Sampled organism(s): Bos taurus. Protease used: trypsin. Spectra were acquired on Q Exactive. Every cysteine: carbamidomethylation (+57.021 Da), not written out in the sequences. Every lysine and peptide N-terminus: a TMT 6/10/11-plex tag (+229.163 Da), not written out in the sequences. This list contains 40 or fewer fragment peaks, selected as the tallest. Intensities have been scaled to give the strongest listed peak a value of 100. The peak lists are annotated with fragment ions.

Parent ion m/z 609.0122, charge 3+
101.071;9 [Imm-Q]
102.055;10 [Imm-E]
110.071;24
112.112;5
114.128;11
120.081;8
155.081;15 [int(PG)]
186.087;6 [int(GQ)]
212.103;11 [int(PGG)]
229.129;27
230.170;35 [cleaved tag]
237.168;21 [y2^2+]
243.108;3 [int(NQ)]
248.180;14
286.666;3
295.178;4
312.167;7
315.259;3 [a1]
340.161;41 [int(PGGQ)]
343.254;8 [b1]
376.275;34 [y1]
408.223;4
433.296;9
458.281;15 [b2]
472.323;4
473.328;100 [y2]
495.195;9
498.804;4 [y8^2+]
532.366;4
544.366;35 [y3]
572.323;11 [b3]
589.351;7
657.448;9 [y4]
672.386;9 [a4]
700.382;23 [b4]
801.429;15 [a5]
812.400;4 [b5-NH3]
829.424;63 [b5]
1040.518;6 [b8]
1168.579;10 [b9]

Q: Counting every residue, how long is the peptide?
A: It contains 13 residues.

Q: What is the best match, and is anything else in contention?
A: LDNQEPGGQIAPK
ID confidence: 0.99

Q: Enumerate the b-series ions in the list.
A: b1, b2, b3, b4, b5, b8 and b9.

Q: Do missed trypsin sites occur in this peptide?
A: The peptide contains none.

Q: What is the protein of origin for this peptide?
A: Alpha-2-antiplasmin (SERPINF2, P28800), residues 53 to 65.

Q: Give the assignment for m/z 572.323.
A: The m/z 572.323 peak is b3, meaning the first 3 residues (LDN), charge 1+.